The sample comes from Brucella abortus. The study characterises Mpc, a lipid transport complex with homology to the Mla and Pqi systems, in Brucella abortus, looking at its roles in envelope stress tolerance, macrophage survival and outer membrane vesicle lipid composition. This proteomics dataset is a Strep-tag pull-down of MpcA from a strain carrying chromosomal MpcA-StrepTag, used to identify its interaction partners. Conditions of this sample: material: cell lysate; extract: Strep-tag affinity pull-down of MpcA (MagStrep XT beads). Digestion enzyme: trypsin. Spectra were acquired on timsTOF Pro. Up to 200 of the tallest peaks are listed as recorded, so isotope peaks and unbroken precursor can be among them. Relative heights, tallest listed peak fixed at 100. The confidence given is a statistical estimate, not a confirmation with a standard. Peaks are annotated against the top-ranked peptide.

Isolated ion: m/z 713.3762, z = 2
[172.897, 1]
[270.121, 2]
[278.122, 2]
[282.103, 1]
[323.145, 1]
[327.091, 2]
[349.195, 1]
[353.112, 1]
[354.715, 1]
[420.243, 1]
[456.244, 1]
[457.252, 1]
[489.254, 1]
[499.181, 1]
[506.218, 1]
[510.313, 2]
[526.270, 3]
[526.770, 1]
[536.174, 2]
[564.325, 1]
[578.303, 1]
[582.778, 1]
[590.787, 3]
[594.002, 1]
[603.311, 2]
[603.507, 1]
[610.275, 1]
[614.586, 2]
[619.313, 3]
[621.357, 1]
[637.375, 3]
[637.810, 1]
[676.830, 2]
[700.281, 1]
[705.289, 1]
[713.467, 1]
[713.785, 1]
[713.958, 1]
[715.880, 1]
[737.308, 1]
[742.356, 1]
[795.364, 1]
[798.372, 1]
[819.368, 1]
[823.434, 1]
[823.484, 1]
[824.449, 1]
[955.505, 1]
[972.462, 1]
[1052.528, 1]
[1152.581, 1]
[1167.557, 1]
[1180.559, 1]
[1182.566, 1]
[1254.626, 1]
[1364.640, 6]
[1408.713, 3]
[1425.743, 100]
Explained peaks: 603.311 = y5, 637.375 = b6, 354.715 = b7^2+ +A, 823.434 = b8 +D, 526.270 = b10^2+ +NN, 1180.559 = b11 +E, 590.787 = b11^2+, 1152.581 = a11, 1425.743 = prec, 526.770 = b10^2+ isotope
First choice: RPVNAVADNNEVK
Posterior probability: 90%
Modifications: none; Elemental formula: C59H100N20O21; Calculated monoisotopic mass: 1424.7372 Da; Mass error: +0.5 ppm; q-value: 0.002; Source protein: NAD kinase (nadK, Q57DH4); Protein's organism: Brucella abortus; Precursor neutral mass: 1424.738 Da